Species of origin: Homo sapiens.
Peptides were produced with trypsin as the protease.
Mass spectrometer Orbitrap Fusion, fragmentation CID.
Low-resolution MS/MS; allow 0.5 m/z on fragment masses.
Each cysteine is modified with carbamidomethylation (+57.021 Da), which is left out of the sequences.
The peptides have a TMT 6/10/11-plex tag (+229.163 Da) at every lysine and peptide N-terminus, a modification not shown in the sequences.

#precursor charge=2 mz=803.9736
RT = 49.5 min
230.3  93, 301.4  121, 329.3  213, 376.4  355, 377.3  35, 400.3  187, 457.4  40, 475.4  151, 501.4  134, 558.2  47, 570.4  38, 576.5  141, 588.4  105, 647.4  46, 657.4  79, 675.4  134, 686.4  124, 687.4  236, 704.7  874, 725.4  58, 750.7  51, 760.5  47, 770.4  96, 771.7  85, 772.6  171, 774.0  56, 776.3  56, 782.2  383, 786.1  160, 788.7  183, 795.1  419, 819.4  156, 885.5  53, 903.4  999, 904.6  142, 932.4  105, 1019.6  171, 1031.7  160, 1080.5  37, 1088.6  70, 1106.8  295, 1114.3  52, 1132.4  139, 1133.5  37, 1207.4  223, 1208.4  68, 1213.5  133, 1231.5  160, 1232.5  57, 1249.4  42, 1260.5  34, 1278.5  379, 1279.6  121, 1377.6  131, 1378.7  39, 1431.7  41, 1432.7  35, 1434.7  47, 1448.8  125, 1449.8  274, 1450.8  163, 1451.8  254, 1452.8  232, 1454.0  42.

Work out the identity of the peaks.
y1 376.4
y2 475.4
y3 576.5
y4 704.7
y5 819.4
y6 932.4
y7 1019.6
y8 1106.8
y10 1278.5
b1 329.3
b2 400.3
b3 501.4
b4 588.4
b5 675.4
b6 788.7
b7 903.4
b8 1031.7
y2-H2O 457.4
y4-H2O 686.4
y4-NH3 687.4
y8-H2O 1088.6
b4-H2O 570.4
b5-H2O 657.4
b6-H2O 770.4
b7-H2O 885.5
a1 301.4
a5 647.4
a6 760.5
prec-H2O(2+) 795.1
y1+i 377.3
b7+i 904.6
y10+i 1279.6

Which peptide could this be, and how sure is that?
VATSSLDQTVK (prob. 99%)

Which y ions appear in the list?
y1, y2, y3, y4, y5, y6, y7, y8 and y10.

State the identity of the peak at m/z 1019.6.
The signal at m/z 1019.6 corresponds to y7, namely the last 7 residues (SLDQTVK), charge 1+.

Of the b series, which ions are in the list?
b1, b2, b3, b4, b5, b6, b7 and b8.